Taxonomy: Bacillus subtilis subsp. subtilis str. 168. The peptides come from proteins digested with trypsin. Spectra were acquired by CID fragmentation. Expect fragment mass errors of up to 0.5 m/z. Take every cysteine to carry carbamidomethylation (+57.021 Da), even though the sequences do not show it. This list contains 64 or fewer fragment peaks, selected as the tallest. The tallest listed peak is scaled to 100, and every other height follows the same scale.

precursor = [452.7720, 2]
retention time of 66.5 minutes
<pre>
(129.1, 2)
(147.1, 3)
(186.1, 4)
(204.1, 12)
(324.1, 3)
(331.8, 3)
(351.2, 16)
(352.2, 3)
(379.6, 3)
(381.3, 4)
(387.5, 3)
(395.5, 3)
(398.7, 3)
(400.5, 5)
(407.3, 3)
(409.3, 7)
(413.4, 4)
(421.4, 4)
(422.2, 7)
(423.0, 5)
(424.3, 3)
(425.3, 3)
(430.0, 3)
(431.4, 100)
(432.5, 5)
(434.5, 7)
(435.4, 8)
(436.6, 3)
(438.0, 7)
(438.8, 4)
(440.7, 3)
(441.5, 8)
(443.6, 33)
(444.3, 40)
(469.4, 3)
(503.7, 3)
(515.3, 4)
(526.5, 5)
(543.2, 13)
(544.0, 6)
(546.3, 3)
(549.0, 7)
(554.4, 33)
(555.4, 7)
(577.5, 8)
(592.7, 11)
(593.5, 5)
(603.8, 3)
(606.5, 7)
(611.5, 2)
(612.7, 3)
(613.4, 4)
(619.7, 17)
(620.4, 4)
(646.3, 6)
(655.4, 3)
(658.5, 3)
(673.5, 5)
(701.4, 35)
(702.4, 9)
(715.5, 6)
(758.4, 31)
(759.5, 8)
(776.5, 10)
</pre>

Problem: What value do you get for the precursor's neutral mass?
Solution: The value is 903.529 Da, the product of (m/z − 1.00728) and 2.

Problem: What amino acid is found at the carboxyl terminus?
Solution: K (lysine).

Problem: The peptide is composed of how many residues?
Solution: Residues: 8.

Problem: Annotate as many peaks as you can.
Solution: 147.1 [y1+], 204.1 [y2+], 351.2 [y3+], 606.5 [y6+], 554.4 [b5+], 701.4 [b6+], 758.4 [b7+], 129.1 [y1-H2O+], 673.5 [a6+], 443.6 [p-H2O++], 555.4 [b5+ 13C], 702.4 [b6+ 13C], 759.5 [b7+ 13C]

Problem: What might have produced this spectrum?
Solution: (+43.01)-VRAAIFGK
Confidence: 0.85
Runners-up: something unlisted - 0.15

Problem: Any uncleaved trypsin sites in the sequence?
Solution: 1, located after R2.

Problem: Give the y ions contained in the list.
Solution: y1, y2, y3 and y6.

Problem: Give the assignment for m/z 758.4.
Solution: mz=758.4; ion=b7+; description=the first 7 residues (VRAAIFG), charge 1+